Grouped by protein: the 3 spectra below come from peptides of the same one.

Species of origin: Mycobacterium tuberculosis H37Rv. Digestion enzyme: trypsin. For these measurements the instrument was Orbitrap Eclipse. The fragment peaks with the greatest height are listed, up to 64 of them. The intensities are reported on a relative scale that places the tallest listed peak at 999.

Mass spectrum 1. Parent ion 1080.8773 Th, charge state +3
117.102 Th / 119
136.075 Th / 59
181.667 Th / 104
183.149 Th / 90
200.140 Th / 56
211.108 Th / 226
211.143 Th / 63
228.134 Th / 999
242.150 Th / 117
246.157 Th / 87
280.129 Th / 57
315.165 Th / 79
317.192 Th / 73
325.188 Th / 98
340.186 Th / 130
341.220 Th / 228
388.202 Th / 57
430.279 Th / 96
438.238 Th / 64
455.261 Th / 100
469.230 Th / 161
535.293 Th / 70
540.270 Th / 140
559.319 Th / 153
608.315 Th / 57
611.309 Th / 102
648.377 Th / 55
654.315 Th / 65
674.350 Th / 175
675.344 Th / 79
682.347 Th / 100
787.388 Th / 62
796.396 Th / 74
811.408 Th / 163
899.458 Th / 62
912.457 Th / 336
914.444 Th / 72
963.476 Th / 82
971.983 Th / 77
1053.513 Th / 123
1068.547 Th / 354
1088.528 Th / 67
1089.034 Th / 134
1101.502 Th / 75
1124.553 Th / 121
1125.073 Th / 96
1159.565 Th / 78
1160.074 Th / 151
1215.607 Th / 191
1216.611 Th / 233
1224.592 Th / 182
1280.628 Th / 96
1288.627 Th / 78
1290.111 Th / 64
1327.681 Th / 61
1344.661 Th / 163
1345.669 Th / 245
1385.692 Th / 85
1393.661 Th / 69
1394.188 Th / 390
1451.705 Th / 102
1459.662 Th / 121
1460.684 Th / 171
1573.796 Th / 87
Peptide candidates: {"VQLNPLEEAAAYQQLLDEFGVTHDELAAR": 0.99}
Fragment annotation: b2 228.134, y10 1068.547, y8 912.457, y12 isotope 1345.669, y11 isotope 1216.611, b3 341.220, b2-NH3 211.108, y11 1215.607, y6 674.350, y12 1344.661, y7 811.408, internal-PLEE 469.230, y5 559.319, y21 2+ isotope 1160.074, internal-PLEEA 540.270, y19 2+ isotope 1089.034, internal-PLE 340.186, y13 1459.662, internal-QL 242.150, internal-PLEEAA 611.309, b4 455.261, internal-LNP 325.188, y4 430.279, internal-PL-CO 183.149, y2 246.157, y21 2+ 1159.565, y23 2+ 1288.627, y3 317.192, b5-NH3 535.293, y25 2+ 1393.661, y19 2+ 1088.528, b4-NH3 438.238, internal-PL 211.143, Y immonium 136.075, y11 2+ 608.315, a2 200.140, b6-NH3 648.377

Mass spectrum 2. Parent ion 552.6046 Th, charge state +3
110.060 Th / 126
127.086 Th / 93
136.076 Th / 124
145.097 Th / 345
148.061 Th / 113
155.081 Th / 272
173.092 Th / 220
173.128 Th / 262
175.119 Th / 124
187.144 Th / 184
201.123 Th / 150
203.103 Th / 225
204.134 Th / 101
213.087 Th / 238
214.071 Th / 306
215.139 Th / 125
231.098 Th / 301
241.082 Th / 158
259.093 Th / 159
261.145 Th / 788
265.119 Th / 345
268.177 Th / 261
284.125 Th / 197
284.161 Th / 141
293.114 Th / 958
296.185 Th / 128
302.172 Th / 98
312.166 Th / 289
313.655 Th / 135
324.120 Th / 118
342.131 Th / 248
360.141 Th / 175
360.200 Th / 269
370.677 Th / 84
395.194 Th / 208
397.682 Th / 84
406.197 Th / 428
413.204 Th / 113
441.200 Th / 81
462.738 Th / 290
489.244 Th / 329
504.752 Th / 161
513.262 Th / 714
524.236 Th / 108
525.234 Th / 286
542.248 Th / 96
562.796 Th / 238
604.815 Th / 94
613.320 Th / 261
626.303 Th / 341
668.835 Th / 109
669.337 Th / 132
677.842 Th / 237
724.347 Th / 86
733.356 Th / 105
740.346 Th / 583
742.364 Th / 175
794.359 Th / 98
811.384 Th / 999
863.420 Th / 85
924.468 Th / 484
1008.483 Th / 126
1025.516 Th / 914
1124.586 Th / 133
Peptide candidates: {"ATEETVTLANHEANR": 0.99}
Fragment annotation: y7 811.384, y9 1025.516, y9 2+ 513.262, y6 740.346, y8 924.468, y7 2+ 406.197, a2 145.097, y5 626.303, y4 489.244, internal-TE 231.098, y8 2+ 462.738, b2-H2O 155.081, y3 360.200, internal-TV-CO 173.128, y11 2+ 613.320, internal-TEE-H2O 342.131, internal-TE-H2O 213.087, y10 2+ 562.796, y12 2+ 677.842, internal-TE-CO 203.103, b2 173.092, b3-H2O 284.125, internal-TL-CO 187.144, y13 2+ 742.364, internal-TEE 360.141, y9-NH3 2+ 504.752, internal-EE 259.093, internal-EE-H2O 241.082, internal-TV 201.123, internal-TVT-H2O 284.161, y5 2+ 313.655, y10 1124.586, y12-H2O 2+ isotope 669.337, y9-NH3 1008.483, internal-TL 215.139, y1 175.119, y12-H2O 2+ 668.835, y13-H2O 2+ 733.356, internal-TVT 302.172, y7-NH3 794.359, y6 2+ 370.677, y7-NH3 2+ 397.682

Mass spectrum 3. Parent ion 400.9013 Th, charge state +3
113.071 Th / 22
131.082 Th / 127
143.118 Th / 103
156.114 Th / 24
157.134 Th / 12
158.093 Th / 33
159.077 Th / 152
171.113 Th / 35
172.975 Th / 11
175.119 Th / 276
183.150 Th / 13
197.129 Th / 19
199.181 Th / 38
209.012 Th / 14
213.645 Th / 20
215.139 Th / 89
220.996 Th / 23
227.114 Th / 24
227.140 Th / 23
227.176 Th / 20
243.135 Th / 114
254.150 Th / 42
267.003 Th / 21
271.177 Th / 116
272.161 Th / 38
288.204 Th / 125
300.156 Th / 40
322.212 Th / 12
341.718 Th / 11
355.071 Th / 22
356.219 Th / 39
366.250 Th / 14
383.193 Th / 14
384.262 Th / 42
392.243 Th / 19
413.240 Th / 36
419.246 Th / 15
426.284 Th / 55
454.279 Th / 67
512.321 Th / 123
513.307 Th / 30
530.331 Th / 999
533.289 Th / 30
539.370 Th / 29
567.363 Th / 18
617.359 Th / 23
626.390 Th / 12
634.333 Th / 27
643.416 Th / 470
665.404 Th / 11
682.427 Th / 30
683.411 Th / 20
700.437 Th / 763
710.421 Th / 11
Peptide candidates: {"SRPLITNMIR": 0.99}
Fragment annotation: y1 175.119, y2 288.204, y2-NH3 271.177, b4 454.279, a4 426.284, y1-NH3 158.093, y4 533.289, a5 539.370, y5 634.333, b2-NH3 227.114, b5 567.363, y3 419.246

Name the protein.
Probable chromosome-partitioning protein ParB (parB, P9WIJ9).

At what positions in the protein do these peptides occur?
VQLNPLEEAAAYQQLLDEFGVTHDELAAR (158-186), SRPLITNMIR (190-199), ATEETVTLANHEANR (250-264).

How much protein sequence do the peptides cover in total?
Coverage 16% (54/344 residues).